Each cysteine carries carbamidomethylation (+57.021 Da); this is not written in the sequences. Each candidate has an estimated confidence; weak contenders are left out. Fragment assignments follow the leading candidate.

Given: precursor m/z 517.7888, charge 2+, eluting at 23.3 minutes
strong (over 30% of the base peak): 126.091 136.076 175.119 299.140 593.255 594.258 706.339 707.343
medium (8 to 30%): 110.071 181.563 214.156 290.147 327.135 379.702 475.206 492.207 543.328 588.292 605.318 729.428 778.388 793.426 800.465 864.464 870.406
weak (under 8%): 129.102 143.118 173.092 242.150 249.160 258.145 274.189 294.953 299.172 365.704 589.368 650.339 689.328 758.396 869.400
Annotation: immonium K(ac)-NH3 at 126.091, y1 at 175.119, y7-CH4SO at 729.428, a2 at 214.156, y7 at 793.426, y8-CH4SO at 800.465, y8 at 864.464, y5 at 589.368, b2 at 242.150, b3 at 299.172, a1 at 143.118, y2 at 274.189
First choice: K[Acetyl]AGM[Oxidation]TTIVR (prob. 90%)
Chemical formula: C43H79N13O14S
Monoisotopic mass: 1033.5590 Da
Share of listed intensity explained: 28%
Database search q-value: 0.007
Protein match: Large ribosomal subunit protein uL3 (RPL3, P14126)
Location: 50-58
Species: Saccharomyces cerevisiae
Neutral mass: 1033.563 Da
Specificity: one end was not made by the enzyme
Order taken from the database: T5-I7

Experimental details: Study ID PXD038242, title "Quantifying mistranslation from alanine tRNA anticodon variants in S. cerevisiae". This one is from Saccharomyces cerevisiae. The study measures how much alanine is wrongly incorporated into yeast proteins when cells express one of 57 alanine tRNAs with altered anticodons. Each strain carries a single-copy plasmid with one tRNA variant under doxycycline induction, and the proteome is analysed by LC-MS/MS to detect substitutions of the codon-specified amino acid by alanine. Sample conditions: material: cells; medium: medium lacking leucine and uracil. The protease used was trypsin. Spectra from Orbitrap Eclipse, fragmentation method HCD.